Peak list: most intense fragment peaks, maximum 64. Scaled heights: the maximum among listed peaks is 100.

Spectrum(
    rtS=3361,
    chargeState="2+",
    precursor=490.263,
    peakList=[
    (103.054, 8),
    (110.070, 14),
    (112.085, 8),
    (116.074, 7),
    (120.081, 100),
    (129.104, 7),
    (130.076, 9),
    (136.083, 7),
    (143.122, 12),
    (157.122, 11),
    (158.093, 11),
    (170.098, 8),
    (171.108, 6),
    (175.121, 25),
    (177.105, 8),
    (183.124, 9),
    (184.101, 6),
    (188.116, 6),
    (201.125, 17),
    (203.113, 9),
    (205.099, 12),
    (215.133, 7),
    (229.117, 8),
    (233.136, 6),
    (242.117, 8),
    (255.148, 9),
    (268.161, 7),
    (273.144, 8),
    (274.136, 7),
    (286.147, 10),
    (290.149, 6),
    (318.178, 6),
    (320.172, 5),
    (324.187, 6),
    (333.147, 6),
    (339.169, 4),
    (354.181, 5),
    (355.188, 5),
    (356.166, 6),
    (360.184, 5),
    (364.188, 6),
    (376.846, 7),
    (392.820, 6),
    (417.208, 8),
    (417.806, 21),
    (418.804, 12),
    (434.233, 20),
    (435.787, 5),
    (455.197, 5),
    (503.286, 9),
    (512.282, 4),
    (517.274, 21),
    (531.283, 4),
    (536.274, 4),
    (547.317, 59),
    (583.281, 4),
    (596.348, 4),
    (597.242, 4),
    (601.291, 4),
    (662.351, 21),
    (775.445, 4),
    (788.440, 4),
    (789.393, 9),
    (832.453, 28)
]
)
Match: FGLDLGTTR [secure]
Formula: C43H70N12O14
Cleavages seen: 6 of 8
Protein match: Molecular chaperone (Cgl2378, Q8NN35)
Protein's organism: Corynebacterium glutamicum
Order not fixed by the main ion series: G6-T8
Peak annotations: 120.081 immonium F | 158.093 y(1)-NH3 | 175.121 y(1) | 177.105 a(2) | 201.125 LD-CO internal | 205.099 b(2) | 229.117 LD internal | 318.178 b(3) | 360.184 y(3)-NH3 | 417.208 y(4)-NH3 | 434.233 y(4) | 547.317 y(5) | 662.351 y(6) | 775.445 y(7) | 832.453 y(8)

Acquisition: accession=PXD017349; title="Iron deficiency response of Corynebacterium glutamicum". Sample from Corynebacterium glutamicum ATCC 13032. Experimental condition: strain: ATCC 13032; genotype: wild type; material: cells; medium: glucose minimal medium; time: late exponential phase; treatment: regular iron; dose: 36 µM iron. The peptides result from digestion with trypsin. Spectra were acquired on TripleTOF 6600.